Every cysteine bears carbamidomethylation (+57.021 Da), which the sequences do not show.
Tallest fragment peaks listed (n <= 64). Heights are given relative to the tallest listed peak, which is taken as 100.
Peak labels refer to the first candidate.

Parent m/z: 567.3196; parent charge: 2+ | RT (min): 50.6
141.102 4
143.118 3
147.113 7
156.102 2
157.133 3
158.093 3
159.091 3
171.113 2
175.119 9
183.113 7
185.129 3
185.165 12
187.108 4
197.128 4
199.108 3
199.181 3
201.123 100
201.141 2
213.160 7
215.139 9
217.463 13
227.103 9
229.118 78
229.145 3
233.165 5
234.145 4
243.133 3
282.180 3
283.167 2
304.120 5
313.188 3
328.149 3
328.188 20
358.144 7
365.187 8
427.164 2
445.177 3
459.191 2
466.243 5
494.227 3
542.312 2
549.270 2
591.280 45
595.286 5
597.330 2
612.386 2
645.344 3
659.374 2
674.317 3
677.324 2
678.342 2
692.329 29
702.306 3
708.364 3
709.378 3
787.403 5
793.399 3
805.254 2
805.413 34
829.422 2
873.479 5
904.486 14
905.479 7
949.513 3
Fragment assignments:
a2	157.133
y1-NH3	158.093
y1	175.119
b2	185.129
b3	313.188
y4	466.243
y5	595.286
y6	708.364
y8	949.513
Match: LAQLLEGYAR [highly likely, 90%]
Modifications: none | Molecular formula: C51H84N14O15 | Calculated mass: 1132.6241 Da | Precursor error: +0.5 ppm | Matched intensity: 7% | Cleavages seen: 6 of 9 | Source protein: Ubiquitin carboxyl-terminal hydrolase 19 (USP19, F1MUD4) | Protein positions: 901-910 | Organism: Bos taurus | Neutral mass: 1132.625 Da
Further peaks fit a co-eluting peptide: DLVLTPEMSK [z=2] - y1 147.113, b2 229.118, y2 234.145, b3 328.188, y3 365.187, y4 494.227, y5 591.280, y6 692.329, y7 805.413, y8 904.486

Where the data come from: Sample source (organism): Bos taurus. Sample conditions: material: anterior pituitary; time: 21 weeks of age. Digest: trypsin. Acquisition: HCD on Q Exactive HF.